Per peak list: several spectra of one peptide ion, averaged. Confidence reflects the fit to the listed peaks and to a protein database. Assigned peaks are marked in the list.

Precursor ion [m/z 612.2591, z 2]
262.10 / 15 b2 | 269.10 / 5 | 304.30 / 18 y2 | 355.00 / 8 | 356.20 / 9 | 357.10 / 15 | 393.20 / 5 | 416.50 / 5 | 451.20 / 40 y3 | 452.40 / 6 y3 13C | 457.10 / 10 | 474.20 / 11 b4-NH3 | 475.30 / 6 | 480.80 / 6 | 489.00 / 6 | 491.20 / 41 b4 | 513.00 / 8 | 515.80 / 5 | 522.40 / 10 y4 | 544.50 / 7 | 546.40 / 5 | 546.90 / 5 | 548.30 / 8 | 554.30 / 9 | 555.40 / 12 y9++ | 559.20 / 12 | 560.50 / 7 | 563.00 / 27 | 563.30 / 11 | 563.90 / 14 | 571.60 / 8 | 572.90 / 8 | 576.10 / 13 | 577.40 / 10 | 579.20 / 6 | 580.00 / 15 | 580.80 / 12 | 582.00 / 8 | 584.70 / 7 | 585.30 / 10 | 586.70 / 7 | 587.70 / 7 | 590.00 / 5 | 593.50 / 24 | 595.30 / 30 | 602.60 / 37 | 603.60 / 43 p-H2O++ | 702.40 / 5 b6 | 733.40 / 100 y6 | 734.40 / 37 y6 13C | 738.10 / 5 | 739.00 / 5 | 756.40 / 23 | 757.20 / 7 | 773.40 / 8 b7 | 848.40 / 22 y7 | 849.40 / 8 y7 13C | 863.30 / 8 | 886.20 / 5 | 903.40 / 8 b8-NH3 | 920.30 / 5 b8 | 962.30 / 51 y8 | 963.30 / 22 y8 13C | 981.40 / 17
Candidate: NM[Oxidation]NDPNAFER - firm
Modified residues: oxidation on M2; Calculated monoisotopic mass: 1222.5037 Da; Share of listed intensity explained: 50%; Bond coverage: 7 of 9; Taxon: Schizosaccharomyces pombe; Order taken from the database: P5-N6, E9-R10

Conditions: Sample origin: Schizosaccharomyces pombe. Fragmented using CID. MS2 resolution: low (0.5 m/z tolerance).